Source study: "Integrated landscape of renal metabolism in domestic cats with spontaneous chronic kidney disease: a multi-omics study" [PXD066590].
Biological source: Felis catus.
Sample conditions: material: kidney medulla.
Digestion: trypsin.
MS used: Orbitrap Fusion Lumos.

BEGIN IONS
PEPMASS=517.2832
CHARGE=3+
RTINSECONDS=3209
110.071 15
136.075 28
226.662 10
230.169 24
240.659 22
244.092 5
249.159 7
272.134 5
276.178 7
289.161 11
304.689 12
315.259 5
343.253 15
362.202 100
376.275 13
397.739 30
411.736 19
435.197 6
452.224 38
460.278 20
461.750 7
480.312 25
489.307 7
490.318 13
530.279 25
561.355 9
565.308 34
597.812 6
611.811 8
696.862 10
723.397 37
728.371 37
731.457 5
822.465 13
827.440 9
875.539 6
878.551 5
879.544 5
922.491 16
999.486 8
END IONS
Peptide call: [TMT6plex]-IHAGDVYLYGGR
Confidence: high
Modified residues: a TMT 6/10/11-plex tag on the N-terminus
Bond coverage: 9 of 11
Observed mass: 1548.828 Da
Fragment annotation: 110.071 is imm(H) | 136.075 is imm(Y) | 230.169 is tag ion | 240.659 is b2^2+ | 244.092 is AGD internal | 272.134 is y3-17 | 276.178 is b3^2+ | 289.161 is y3 | 304.689 is b4^2+ | 315.259 is a1 | 343.253 is b1 | 362.202 is b5^2+ | 411.736 is b6^2+ | 435.197 is y4-17 | 452.224 is y4 | 480.312 is b2 | 565.308 is y5 | 723.397 is b5 | 728.371 is y6 | 822.465 is b6 | 827.440 is y7 | 999.486 is y9